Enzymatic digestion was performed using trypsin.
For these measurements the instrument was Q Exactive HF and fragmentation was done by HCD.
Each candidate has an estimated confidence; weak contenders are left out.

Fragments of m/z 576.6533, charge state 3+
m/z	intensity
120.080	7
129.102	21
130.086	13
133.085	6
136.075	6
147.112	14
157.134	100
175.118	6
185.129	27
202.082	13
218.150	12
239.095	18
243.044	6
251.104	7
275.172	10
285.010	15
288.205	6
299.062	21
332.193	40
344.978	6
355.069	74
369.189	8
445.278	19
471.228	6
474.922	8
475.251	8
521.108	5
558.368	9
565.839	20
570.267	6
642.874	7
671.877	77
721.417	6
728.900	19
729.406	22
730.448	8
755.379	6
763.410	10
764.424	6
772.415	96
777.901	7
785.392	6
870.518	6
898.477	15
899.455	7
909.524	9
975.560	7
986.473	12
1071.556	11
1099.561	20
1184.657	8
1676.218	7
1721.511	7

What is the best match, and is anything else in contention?
- ALSNPDRPFTAIIGGAK (99%)

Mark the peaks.
- y1 +K, 147.112
- y2 +A, 218.150
- y3 +G, 275.172
- y4 +G, 332.193
- y5 +I, 445.278
- y6 +I, 558.368
- y8 +TA, 730.448
- y11^2+ +RPF, 565.839
- y13^2+ +PD, 671.877
- y14^2+ +N, 728.900
- y15^2+ +S, 772.415
- b2 +AL, 185.129
- b10, 1099.561
- y1-18, 129.102
- y1-17, 130.086
- y15-18^2+, 763.410
- a2, 157.134
- a10, 1071.556
- internal SN, 202.082
- internal PDR, 369.189
- imm F, 120.080
- y14^2+ 13C, 729.406

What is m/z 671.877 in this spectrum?
The peak at m/z 671.877 comes from y13^2+, that is, the last 13 residues (PDRPFTAIIGGAK), charge 2+.